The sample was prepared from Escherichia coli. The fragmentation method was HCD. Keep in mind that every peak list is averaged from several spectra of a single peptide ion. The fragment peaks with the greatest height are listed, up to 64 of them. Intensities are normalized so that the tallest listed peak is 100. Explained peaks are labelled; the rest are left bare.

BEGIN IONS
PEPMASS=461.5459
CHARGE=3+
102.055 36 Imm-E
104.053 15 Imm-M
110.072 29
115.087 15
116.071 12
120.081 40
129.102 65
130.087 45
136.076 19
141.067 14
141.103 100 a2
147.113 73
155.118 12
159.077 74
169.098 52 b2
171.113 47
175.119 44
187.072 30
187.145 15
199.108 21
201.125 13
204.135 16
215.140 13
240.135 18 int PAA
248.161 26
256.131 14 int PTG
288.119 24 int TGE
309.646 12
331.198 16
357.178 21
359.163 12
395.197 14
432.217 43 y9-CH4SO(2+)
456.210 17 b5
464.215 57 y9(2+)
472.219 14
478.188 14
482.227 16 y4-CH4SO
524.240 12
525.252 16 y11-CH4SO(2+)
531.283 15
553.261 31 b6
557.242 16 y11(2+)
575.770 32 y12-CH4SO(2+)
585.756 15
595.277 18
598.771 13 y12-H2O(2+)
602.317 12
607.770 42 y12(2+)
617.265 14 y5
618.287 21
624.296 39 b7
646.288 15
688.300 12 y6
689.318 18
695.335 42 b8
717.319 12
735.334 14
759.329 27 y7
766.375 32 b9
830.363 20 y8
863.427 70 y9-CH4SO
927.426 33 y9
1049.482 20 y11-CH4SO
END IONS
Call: APTGEPAAAAEM(+15.99)TK with a sodium ion in place of a proton (+21.982 Da); the site is not settled (prob. 0.99)
Taxon: Escherichia coli